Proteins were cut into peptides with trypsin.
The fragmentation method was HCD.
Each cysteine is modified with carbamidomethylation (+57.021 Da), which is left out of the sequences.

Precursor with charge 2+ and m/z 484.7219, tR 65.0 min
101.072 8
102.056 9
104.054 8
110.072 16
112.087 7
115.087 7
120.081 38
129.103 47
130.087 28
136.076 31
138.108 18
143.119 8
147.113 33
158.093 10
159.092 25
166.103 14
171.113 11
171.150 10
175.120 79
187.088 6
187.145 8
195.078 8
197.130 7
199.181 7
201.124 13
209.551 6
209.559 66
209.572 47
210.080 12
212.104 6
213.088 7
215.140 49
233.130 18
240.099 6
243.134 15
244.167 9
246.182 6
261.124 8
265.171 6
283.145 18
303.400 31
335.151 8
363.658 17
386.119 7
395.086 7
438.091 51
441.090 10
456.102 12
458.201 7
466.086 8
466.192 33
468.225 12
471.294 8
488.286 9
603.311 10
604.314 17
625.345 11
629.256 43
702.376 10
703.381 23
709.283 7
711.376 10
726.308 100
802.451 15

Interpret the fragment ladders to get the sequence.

Converting the precursor at m/z 484.7219 (2+) to neutral mass gives 967.429 Da.

Start at 19.018 (water plus a proton) and follow the y series from the C-terminus:
y1 175.120: +156.102 = R
y2 335.151: +160.031 = C(+57.02)
y3 466.192: +131.041 = M
y4 629.256: +163.064 = Y
y5 726.308: +97.052 = P
From the final y ion to the whole peptide (MH+): 242.13 = a gap (could be E + L/I, or K + N, in either order)

Reading, N- to C-terminus: [242.13]PYMCR (unresolved stretches are given as masses).

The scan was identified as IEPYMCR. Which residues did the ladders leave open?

IE accounts for the 242.13 gap (calc. 242.127).
Total: 967.426 Da calculated, 967.429 Da from the precursor.

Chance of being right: 98%
Fragment assignments:
175.120: y1
335.151: y2
466.192: y3
629.256: y4
726.308: y5
363.658: y5^2+
243.134: b2
158.093: y1-17
709.283: y5-17
215.140: a2
102.056: immonium E
104.054: immonium M
112.087: immonium R-17
136.076: immonium Y